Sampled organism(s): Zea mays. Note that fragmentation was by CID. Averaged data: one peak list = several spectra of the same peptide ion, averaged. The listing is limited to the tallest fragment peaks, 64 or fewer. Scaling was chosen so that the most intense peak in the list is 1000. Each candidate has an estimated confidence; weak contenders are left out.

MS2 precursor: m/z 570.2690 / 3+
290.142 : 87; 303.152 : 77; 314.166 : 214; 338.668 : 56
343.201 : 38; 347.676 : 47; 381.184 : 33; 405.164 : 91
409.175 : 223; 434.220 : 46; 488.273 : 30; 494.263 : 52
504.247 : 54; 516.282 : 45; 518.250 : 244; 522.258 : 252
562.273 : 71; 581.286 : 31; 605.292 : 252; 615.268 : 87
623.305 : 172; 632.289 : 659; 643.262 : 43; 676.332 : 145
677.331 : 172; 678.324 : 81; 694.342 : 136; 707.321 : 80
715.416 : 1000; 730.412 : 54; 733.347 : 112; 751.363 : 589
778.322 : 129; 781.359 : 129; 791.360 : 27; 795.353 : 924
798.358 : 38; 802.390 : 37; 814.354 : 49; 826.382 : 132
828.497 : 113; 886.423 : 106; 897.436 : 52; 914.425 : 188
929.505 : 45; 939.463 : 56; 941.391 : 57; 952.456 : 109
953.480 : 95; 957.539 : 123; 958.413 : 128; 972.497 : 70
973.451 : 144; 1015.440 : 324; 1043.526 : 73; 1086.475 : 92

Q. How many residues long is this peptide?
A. 15 amino acid residues.

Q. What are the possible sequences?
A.
1) HAAELTAGYYNLDDR (confidence 99%)

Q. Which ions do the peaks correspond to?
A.
| m/z | ion |
|---|---|
| 290.142 | y2 |
| 303.152 | b6-H2O++ |
| 314.166 | int AEL |
| 338.668 | b7-H2O++ |
| 347.676 | b7++ |
| 381.184 | a4 |
| 405.164 | y3 |
| 409.175 | b4 |
| 494.263 | a5 |
| 504.247 | b5-H2O |
| 518.250 | y4 |
| 522.258 | b5 |
| 605.292 | b6-H2O |
| 615.268 | y5-NH3 |
| 623.305 | b6 |
| 632.289 | y5 |
| 676.332 | b7-H2O |
| 694.342 | b7 |
| 733.347 | b8-H2O |
| 751.363 | b8 |
| 778.322 | y6-NH3 |
| 795.353 | y6 |
| 886.423 | a9 |
| 914.425 | b9 |
| 941.391 | y7-NH3 |
| 958.413 | y7 |
| 1015.440 | y8 |
| 1086.475 | y9 |

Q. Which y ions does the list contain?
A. y2, y3, y4, y5, y6, y7, y8 and y9.